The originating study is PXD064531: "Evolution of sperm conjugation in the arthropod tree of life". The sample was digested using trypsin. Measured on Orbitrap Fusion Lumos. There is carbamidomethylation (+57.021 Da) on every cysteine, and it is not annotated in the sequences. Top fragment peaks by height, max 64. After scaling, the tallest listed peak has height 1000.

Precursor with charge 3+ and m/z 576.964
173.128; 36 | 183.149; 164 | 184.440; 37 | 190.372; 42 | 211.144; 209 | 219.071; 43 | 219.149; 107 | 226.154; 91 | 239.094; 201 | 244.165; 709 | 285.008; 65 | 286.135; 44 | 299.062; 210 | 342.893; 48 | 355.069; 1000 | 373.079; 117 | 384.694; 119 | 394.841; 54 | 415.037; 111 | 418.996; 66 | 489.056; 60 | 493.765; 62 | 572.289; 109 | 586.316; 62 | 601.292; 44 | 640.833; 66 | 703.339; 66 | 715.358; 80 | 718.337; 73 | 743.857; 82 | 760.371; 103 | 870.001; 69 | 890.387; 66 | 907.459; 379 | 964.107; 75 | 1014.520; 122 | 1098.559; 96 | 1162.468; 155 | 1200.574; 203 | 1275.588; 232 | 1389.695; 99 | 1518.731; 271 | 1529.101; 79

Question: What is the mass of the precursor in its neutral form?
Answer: The neutral mass is 1727.870 Da, from (m/z − 1.00728) × 3.

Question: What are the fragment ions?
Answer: y2 +PK 244.165; y6 586.316; y7 +E 715.358; y10 +HFV 1098.559; y12++ +FC 703.339; y13 +I 1518.731; b2 +PL 211.144; b6++ 384.694; b8 +FV 1014.520; b9++ +E 572.289; b10 +G 1200.574; y2-H2O 226.154; a2 183.149

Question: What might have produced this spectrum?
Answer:
1. PLIFCHFVEGLGDPK (confidence 99%)